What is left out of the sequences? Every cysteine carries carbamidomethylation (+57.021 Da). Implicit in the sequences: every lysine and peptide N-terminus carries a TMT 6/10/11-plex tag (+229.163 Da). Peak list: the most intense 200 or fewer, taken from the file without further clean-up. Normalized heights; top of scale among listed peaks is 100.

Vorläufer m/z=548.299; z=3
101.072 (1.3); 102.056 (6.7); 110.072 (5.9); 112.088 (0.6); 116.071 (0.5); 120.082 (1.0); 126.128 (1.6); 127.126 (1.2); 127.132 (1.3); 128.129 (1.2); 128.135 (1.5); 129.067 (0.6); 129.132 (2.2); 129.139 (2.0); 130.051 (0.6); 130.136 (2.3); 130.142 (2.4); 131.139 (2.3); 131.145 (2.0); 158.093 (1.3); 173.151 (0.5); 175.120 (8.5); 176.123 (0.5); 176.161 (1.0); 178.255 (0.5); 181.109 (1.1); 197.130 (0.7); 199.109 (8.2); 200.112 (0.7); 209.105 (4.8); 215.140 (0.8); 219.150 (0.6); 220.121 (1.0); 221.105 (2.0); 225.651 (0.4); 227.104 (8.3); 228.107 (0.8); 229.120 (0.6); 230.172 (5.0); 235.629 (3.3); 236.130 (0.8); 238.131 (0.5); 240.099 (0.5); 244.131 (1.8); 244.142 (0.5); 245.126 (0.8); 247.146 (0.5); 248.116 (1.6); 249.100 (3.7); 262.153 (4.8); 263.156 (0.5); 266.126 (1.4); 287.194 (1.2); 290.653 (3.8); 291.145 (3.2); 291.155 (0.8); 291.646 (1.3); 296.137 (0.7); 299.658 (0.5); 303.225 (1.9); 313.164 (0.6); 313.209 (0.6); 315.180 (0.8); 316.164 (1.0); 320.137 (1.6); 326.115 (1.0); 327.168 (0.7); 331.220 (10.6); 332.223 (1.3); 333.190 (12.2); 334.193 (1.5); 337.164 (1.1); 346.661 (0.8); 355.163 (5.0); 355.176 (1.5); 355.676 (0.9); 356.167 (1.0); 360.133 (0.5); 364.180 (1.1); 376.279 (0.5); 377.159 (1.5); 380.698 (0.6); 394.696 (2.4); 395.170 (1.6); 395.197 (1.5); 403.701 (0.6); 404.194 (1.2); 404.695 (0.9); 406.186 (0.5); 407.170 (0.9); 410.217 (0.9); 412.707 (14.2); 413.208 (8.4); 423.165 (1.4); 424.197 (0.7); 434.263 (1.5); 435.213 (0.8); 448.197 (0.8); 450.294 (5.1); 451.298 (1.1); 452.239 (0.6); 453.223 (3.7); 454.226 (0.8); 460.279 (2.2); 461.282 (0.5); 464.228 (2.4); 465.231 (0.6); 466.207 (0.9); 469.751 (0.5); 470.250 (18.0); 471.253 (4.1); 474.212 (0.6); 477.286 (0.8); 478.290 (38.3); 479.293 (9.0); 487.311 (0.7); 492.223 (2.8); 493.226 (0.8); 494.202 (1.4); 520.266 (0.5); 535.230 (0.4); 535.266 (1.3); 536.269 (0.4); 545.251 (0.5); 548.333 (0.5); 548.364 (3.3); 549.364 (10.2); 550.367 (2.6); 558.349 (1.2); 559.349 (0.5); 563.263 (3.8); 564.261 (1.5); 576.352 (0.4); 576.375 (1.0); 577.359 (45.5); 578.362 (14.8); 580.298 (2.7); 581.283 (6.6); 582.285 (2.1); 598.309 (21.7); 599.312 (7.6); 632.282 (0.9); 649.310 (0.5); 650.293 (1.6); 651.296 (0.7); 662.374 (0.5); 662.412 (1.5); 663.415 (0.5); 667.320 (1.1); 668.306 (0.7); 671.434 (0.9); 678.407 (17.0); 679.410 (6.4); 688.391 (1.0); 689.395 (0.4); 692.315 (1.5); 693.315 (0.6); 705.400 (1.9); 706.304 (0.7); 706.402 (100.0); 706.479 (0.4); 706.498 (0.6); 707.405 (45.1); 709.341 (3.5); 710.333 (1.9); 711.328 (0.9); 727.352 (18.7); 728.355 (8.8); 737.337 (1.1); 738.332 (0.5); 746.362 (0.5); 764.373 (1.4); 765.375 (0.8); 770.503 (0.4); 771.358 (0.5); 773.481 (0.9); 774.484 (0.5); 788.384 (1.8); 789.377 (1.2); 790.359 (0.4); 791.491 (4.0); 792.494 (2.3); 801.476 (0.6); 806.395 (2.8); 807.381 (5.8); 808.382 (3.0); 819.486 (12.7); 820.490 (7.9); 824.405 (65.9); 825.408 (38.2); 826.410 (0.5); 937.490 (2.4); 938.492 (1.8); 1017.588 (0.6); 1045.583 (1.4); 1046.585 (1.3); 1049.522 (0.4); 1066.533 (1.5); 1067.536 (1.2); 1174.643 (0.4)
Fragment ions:
| m/z | ion |
|---|---|
| 175.120 | y1 |
| 262.153 | y2 |
| 333.190 | y3 |
| 470.250 | y4 |
| 235.629 | y4++ |
| 598.309 | y5 |
| 299.658 | y5++ |
| 727.352 | y6 |
| 364.180 | y6++ |
| 824.405 | y7 |
| 412.707 | y7++ |
| 937.490 | y8 |
| 1066.533 | y9 |
| 331.220 | b1 |
| 478.290 | b2 |
| 577.359 | b3 |
| 706.402 | b4 |
| 819.486 | b5 |
| 1045.583 | b7 |
| 158.093 | y1-NH3 |
| 244.142 | y2-H2O |
| 245.126 | y2-NH3 |
| 315.180 | y3-H2O |
| 316.164 | y3-NH3 |
| 452.239 | y4-H2O |
| 453.223 | y4-NH3 |
| 580.298 | y5-H2O |
| 581.283 | y5-NH3 |
| 290.653 | y5-H2O++ |
| 291.145 | y5-NH3++ |
| 709.341 | y6-H2O |
| 710.333 | y6-NH3 |
| 355.176 | y6-H2O++ |
| 806.395 | y7-H2O |
| 807.381 | y7-NH3 |
| 403.701 | y7-H2O++ |
| 404.194 | y7-NH3++ |
| 460.279 | b2-H2O |
| 688.391 | b4-H2O |
| 801.476 | b5-H2O |
| 303.225 | a1 |
| 450.294 | a2 |
| 678.407 | a4 |
| 791.491 | a5 |
| 1017.588 | a7 |
| 181.109 | internal HA-CO |
| 199.109 | internal PE-CO |
| 209.105 | internal HA |
| 219.150 | internal FV-CO |
| 227.104 | internal PE |
| 229.120 | internal VE |
| 238.131 | internal QH-CO |
| 247.146 | internal FV |
| 266.126 | internal QH |
| 296.137 | internal HAS |
| 337.164 | internal QHA |
| 355.163 | internal PEQ |
| 377.159 | internal EQH-H2O |
| 395.170 | internal EQH |
| 424.197 | internal QHAS |
| 466.207 | internal EQHA |
| 492.223 | internal PEQH |
| 563.263 | internal PEQHA |
| 650.293 | internal PEQHAS |
| 101.072 | imm Q |
| 102.056 | imm E |
| 110.072 | imm H |
| 112.088 | imm R-NH3 |
| 120.082 | imm F |
| 230.172 | whole tag |
| 126.128 | reporter ion |
| 127.126 | reporter ion |
| 127.132 | reporter ion |
| 128.129 | reporter ion |
| 128.135 | reporter ion |
| 129.132 | reporter ion |
| 129.139 | reporter ion |
| 130.136 | reporter ion |
| 130.142 | reporter ion |
| 131.139 | reporter ion |
| 131.145 | reporter ion |
| 176.123 | y1 isotope |
| 200.112 | internal PE-CO isotope |
| 228.107 | internal PE isotope |
| 236.130 | y4++ isotope |
| 263.156 | y2 isotope |
| 291.155 | y5-H2O++ isotope |
| 291.646 | y5-NH3++ isotope |
| 332.223 | b1 isotope |
| 334.193 | y3 isotope |
| 355.676 | y6-H2O++ isotope |
| 356.167 | internal PEQ isotope |
| 404.695 | y7-NH3++ isotope |
| 413.208 | y7++ isotope |
| 451.298 | a2 isotope |
| 454.226 | y4-NH3 isotope |
| 461.282 | b2-H2O isotope |
| 471.253 | y4 isotope |
| 479.293 | b2 isotope |
| 493.226 | internal PEQH isotope |
| 564.261 | internal PEQHA isotope |
| 578.362 | b3 isotope |
| 582.285 | y5-NH3 isotope |
| 599.312 | y5 isotope |
| 651.296 | internal PEQHAS isotope |
| 679.410 | a4 isotope |
| 689.395 | b4-H2O isotope |
| 707.405 | b4 isotope |
| 728.355 | y6 isotope |
| 792.494 | a5 isotope |
| 808.382 | y7-NH3 isotope |
| 820.490 | b5 isotope |
| 825.408 | y7 isotope |
| 826.410 | y7 2nd isotope |
| 938.492 | y8 isotope |
| 1046.585 | b7 isotope |
| 1067.536 | y9 isotope |
Candidate: TFVEIPEQHASR
P(correct): 0.99
Lower-ranked matches: none
PTMs: only the fixed ones
Theoretical neutral mass: 1641.8678 Da
Bonds covered: 11 of 11
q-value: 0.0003
Organism: Desulfitobacterium hafniense

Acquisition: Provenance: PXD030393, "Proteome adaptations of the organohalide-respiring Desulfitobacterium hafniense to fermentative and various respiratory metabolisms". The sample derives from Desulfitobacterium hafniense DCB-2. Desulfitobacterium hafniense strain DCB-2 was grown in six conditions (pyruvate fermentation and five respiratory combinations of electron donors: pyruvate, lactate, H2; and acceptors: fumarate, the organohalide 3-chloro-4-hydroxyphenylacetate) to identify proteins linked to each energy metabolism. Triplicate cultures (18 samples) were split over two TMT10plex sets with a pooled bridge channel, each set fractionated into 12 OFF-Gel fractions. The sample: strain: DCB-2; material: cells; extract: OFF-Gel peptide fraction; fraction: 05. Enzyme used for proteolysis: trypsin. For these measurements the instrument was Orbitrap Fusion Lumos and fragmentation was done by HCD.